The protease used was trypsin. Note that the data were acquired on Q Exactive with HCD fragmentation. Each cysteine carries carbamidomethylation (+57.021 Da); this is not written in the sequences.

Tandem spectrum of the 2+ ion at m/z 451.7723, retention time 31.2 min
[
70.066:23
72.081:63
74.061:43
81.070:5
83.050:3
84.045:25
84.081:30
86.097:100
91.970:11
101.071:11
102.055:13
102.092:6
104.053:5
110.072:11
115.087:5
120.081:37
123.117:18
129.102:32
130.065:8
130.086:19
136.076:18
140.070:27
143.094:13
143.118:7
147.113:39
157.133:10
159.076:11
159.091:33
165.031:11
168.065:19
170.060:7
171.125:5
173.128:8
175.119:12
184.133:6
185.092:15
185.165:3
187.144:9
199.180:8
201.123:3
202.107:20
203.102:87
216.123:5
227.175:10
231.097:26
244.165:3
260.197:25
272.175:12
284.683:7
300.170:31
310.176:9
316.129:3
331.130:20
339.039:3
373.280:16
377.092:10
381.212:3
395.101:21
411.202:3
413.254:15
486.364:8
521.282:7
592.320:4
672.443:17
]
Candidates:
#1 TEWLIIK | 50%
#2 TEWLLLK | 50%
Peak annotations under the best match: 74.061 a1, 84.045 imm(E-H2O), 84.081 imm(K-NH3), 86.097 imm(L/I), 102.055 imm(E), 129.102 y1-H2O, 130.086 y1-NH3, 147.113 y1, 159.091 imm(W), 203.102 a2, 231.097 b2, 260.197 y2, 373.280 y3, 413.254 internal WLI, 486.364 y4, 672.443 y5